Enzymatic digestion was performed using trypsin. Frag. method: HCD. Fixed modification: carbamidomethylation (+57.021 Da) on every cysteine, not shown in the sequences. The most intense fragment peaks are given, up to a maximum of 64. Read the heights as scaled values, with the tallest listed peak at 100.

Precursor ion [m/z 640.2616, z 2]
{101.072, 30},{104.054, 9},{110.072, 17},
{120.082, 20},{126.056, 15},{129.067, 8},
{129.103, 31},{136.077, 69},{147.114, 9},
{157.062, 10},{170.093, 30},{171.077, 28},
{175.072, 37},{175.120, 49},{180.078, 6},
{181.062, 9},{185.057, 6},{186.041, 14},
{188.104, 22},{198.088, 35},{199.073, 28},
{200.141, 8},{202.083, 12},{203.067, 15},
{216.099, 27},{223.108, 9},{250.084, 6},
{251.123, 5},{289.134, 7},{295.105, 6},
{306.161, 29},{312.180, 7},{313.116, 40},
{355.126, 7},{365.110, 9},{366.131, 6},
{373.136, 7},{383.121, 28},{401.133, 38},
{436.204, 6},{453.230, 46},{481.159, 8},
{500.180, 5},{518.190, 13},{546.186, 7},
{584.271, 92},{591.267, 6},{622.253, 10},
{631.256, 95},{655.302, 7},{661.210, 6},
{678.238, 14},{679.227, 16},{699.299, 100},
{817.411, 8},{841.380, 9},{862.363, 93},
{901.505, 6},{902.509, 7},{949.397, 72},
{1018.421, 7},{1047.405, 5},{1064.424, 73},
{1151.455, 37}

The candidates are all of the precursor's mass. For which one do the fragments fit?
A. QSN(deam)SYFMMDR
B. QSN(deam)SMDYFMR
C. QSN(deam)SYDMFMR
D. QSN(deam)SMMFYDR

Candidate C. The number of matched b and y ions is 7 for A, 8 for B, 10 for C and 6 for D.

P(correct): 99%
Marked peaks: y(5) at 699.299, p-H2O++ at 631.256, y(6) at 862.363, y(4) at 584.271, y(8) at 1064.424, y(7) at 949.397, imm Y at 136.077, y(1) at 175.120, y(3) at 453.230, b(3)-H2O at 313.116, b(4)-NH3 at 401.133, int(SN(deam)-CO) at 175.072, y(9) at 1151.455, b(2)-H2O at 198.088, a(1) at 101.072, y(2) at 306.161, b(2)-NH3 at 199.073, b(2) at 216.099, a(2) at 188.104, imm F at 120.082, b(6)-NH3 at 679.227, int(SN(deam)) at 203.067, b(6)-H2O at 678.238, imm M at 104.054, int(N(deam)SYD) at 481.159, y(2)-NH3 at 289.134, int(N(deam)SY) at 366.131, y(3)-NH3 at 436.204, int(SN(deam)-H2O) at 185.057, y(8)-NH3 at 1047.405